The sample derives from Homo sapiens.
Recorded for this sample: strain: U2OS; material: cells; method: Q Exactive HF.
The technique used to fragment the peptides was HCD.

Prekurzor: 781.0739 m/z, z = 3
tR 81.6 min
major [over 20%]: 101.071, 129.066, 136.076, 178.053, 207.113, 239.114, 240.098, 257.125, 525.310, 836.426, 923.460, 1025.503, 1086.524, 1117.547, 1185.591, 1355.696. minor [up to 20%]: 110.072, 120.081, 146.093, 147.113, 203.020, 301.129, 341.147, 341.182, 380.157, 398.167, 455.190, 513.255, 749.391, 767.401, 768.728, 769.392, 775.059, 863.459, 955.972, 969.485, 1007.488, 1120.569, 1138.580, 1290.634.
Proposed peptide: VESRQ[+0.9840]GSIKGLVYSSNFQNVK 60%; or VESRQGSIKGLVYSSNFQNVK via the M+1 peak 30%
The extra dalton could be deamidation or an isotope peak.
From protein: 28S rRNA (cytosine-C(5))-methyltransferase (NSUN5, Q96P11) | Protein's organism: Homo sapiens
Peak assignments, taking the likeliest candidate:
ion	m/z
y(9)	1086.524
y(8)	923.460
y(10)	1185.591
immonium Y	136.076
y(7)	836.426
immonium Q	101.071
y(12)	1355.696
y(1)	147.113
y(6)	749.391
immonium F	120.081